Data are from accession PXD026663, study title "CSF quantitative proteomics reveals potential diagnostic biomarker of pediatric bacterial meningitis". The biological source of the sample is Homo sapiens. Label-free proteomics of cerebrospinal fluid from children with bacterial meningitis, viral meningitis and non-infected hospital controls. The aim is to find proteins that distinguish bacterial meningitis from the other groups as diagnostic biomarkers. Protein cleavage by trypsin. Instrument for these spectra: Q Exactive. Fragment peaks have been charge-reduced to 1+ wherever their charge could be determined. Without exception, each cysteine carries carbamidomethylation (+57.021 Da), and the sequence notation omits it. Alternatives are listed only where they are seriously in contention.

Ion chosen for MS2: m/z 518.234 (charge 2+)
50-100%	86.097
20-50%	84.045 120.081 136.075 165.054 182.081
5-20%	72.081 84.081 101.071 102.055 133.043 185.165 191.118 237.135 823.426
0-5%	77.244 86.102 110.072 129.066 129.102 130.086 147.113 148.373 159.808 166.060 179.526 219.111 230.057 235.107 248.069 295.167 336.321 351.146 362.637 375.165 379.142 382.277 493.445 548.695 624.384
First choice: AFCSFQIY, probability 0.90
Formula: C49H66N10O13S
Monoisotopic mass: 1034.4532 Da
Protein match: Cystatin-C (CST3, P01034)
Residues: 121-128
Observed mass: 1034.453 Da
Specificity: one end was not made by the enzyme
Marked peaks:
182.08	y1
295.17	y2
219.11	b2
379.14	b3
191.12	a2
351.15	a3
235.11	int. SF
248.07	int. CS
84.05	imm(Q-NH3)
86.10	imm(L/I)
101.07	imm(Q)
120.08	imm(F)
133.04	imm(C(cam))
136.08	imm(Y)